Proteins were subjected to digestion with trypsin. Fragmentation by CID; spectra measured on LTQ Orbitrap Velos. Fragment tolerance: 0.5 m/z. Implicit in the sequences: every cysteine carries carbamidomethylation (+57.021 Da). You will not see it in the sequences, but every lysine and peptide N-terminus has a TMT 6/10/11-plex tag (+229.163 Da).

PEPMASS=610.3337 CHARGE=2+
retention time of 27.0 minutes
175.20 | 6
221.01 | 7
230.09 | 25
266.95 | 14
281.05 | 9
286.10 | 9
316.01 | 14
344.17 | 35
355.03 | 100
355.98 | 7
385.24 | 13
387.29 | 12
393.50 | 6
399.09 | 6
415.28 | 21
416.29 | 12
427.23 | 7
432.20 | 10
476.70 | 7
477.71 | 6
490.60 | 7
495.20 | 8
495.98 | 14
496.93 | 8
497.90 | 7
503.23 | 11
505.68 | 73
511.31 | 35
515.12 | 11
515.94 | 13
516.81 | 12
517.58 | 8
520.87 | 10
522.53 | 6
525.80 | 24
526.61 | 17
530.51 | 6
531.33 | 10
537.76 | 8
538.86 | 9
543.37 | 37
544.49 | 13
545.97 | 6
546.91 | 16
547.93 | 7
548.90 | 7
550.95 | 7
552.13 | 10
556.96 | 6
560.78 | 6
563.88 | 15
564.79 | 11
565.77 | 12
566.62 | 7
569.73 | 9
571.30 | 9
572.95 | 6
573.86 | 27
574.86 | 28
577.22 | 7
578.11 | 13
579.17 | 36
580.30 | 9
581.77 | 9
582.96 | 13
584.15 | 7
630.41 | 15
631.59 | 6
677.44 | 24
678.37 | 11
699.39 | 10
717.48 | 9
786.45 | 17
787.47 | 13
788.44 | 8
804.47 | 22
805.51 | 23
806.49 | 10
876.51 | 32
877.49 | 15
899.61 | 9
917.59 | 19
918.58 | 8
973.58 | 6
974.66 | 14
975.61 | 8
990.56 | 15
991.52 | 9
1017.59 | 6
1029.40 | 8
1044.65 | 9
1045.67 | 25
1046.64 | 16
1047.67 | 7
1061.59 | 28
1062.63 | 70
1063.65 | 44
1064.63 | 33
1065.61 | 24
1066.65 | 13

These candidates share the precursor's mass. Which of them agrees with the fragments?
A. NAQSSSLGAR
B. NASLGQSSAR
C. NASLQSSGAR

Candidate A: NAQSSSLGAR. The matched b and y ions number 15 for A, 8 for B and 9 for C.

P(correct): 99%
Marked peaks:
ion	m/z
y1 +R	175.20
y4 +LGA	416.29
y5 +S	503.23
y7 +SS	677.44
y8 +Q	805.51
y9 +A	876.51
b1 +N	344.17
b2 +A	415.28
b3 +Q	543.37
b4 +S	630.41
b5 +S	717.48
b6 +S	804.47
b7 +L	917.59
b8 +G	974.66
b9 +A	1045.67
b5-18	699.39
b6-18	786.45
b7-18	899.61
a2	387.29
a9	1017.59
b3 iso1	544.49
b4 iso1	631.59
y7 iso1	678.37
y8 iso1	806.49
y9 iso1	877.49
b7 iso1	918.58
b8 iso1	975.61
b9 iso1	1046.64